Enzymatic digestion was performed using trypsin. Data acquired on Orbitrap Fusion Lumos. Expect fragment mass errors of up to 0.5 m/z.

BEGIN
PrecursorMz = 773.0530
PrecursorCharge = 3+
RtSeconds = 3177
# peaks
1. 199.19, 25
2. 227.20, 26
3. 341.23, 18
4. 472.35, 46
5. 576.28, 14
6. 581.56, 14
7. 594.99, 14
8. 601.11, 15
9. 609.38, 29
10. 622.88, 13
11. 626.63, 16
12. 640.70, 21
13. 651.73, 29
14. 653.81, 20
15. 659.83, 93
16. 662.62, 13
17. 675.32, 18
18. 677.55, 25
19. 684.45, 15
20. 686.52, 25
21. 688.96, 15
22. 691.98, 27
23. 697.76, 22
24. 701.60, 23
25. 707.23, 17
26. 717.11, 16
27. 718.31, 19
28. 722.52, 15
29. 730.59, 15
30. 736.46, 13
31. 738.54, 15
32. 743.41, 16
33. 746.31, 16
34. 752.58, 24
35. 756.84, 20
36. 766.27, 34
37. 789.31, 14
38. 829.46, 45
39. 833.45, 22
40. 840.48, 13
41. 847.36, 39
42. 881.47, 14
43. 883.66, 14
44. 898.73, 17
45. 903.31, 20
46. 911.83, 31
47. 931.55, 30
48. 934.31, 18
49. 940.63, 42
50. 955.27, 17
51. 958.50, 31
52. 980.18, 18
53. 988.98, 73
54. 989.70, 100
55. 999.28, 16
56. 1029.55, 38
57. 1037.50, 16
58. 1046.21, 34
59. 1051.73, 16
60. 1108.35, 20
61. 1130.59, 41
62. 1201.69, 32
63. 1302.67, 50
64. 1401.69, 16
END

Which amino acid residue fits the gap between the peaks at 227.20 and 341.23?
The gap equals 114.03 and corresponds to asparagine (N), which has a residue mass of 114.04.

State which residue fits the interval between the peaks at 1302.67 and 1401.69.
Observed 99.02, residue mass 99.07, matched to valine (V).

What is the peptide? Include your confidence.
{"LLNPGEYEVTATAEGYHPVTR": 0.99}

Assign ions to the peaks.
- 199.19: a(2)
- 227.20: b(2)
- 341.23: b(3)
- 472.35: y(4)
- 609.38: y(5)
- 651.73: y(12)++
- 659.83: y(18)+++
- 697.76: y(19)+++
- 701.60: y(13)++
- 766.27: y(14)++
- 829.46: y(7)
- 847.36: y(15)++
- 911.83: y(16)++
- 940.63: y(17)++
- 958.50: y(8)
- 980.18: y(18)-H2O++
- 988.98: y(18)++
- 1029.55: y(9)
- 1046.21: y(19)++
- 1130.59: y(10)
- 1201.69: y(11)
- 1302.67: y(12)
- 1401.69: y(13)

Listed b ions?
b2 and b3.